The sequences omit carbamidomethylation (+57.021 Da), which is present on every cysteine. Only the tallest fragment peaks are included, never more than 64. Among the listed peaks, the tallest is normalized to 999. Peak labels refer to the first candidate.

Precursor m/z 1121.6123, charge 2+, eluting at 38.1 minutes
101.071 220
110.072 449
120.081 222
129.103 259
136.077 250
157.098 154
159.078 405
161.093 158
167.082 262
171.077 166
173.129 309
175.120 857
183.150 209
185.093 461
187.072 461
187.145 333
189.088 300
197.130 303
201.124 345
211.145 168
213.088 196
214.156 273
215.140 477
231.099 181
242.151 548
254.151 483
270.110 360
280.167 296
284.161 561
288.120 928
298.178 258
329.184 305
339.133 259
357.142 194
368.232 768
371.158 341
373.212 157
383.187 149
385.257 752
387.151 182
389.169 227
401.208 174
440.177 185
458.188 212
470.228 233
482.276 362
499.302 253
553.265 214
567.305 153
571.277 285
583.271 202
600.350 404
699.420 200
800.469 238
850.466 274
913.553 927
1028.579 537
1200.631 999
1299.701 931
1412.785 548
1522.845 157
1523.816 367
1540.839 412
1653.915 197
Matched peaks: immonium Q at 101.071, int(VG-CO) at 129.103, int(VG) at 157.098, int(TG) at 159.078, int(TS-CO) at 161.093, int(TS-H2O) at 171.077, int(SI-CO) at 173.129, y1+ at 175.120, int(PI-CO) at 183.150, int(GE) at 187.072, a2+ at 187.145, int(TS) at 189.088, b2-H2O+ at 197.130, int(SI) at 201.124, int(PI) at 211.145, int(ET-H2O) at 213.088, int(IQ-CO) at 214.156, b2+ at 215.140, int(ET) at 231.099, int(IQ) at 242.151, b3-H2O+ at 254.151, int(TGE-H2O) at 270.110, int(TGE) at 288.120, int(SIQ) at 329.184, y3-NH3+ at 368.232, a4+ at 373.212, y3+ at 385.257, int(VGDD) at 387.151, int(TGET) at 389.169, b4+ at 401.208, y4-NH3+ at 482.276, y4+ at 499.302, b6-H2O+ at 571.277, y5+ at 600.350, y6+ at 699.420, y7+ at 800.469, y8+ at 913.553, y9+ at 1028.579, y11+ at 1200.631, y12+ at 1299.701, y13+ at 1412.785, y14-H2O+ at 1522.845, y14-NH3+ at 1523.816, y14+ at 1540.839, y15+ at 1653.915
Likeliest peptide: LTGETSIQIVGDDLTVTNPIR [almost certain]
Modifications: none; Calculated mass: 2241.1852 Da; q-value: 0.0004; Protein's organism: Clonorchis sinensis; Observed mass: 2241.210 Da; Order not shown by the fragments: L1-T2, G3-E4, T5-S6, G11-D12, P19-I20

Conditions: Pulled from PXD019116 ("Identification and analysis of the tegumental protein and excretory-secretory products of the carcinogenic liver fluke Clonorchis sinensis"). The study covers Rattus norvegicus and Clonorchis sinensis. Recorded for this sample: time: adult stage. Digested with trypsin. The spectra were recorded on LTQ Orbitrap Elite.